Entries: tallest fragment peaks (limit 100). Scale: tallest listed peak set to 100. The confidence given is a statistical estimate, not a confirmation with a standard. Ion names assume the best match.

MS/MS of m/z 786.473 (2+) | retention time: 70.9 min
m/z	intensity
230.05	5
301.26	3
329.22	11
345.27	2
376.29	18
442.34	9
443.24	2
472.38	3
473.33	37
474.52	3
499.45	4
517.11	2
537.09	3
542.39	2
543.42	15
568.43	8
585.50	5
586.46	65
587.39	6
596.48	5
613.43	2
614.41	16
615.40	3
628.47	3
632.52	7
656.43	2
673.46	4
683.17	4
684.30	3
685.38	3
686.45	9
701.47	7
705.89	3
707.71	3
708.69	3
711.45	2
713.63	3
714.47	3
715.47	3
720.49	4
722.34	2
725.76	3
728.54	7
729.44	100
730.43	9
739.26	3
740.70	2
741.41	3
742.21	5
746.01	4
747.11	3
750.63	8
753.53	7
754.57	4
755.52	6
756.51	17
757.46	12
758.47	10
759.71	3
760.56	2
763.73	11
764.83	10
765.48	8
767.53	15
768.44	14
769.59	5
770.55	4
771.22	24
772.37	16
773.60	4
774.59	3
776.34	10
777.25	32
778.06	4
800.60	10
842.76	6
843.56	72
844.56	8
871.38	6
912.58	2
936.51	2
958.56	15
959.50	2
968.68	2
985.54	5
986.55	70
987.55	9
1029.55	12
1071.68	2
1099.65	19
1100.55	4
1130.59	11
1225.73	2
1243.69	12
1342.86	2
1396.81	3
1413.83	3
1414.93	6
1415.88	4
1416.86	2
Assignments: 301.26: a1; 329.22: b1; 376.29: y1; 442.34: b2; 443.24: b2 iso1; 473.33: y2; 474.52: y2 iso1; 543.42: b3; 568.43: y3-H2O; 586.46: y3; 587.39: y3 iso1; 596.48: b4-H2O; 614.41: b4; 615.40: b4 iso1; 701.47: y4; 711.45: b5-H2O; 729.44: b5; 730.43: b5 iso1; 755.52: y5-NH3; 777.25: precursor-H2O^2+; 800.60: b6; 843.56: y6; 844.56: y6 iso1; 958.56: y7; 959.50: y7 iso1; 986.55: b8; 987.55: b8 iso1; 1029.55: y8; 1099.65: b9; 1100.55: b9 iso1; 1130.59: y9; 1225.73: y10-H2O; 1243.69: y10
Sequence: [+229.1629]-VLTAN[+0.9840]AADLPK[+229.1629] [near certain, 99%]
Theoretical neutral mass: 1570.9336 Da; Explained intensity: 63%; Bond coverage: 10 of 10; Precursor neutral mass: 1570.931 Da

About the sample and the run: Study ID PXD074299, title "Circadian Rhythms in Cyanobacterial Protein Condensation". The biological material was derived from Synechococcus elongatus PCC 7942 = FACHB-805. Recorded for this sample: strain: PCC 7942; time: dawn; extract: soluble supernatant fraction. The peptides result from digestion with trypsin. Run on Orbitrap Fusion Lumos, fragmented with CID. Fragment m/z values are accurate only to about 0.5.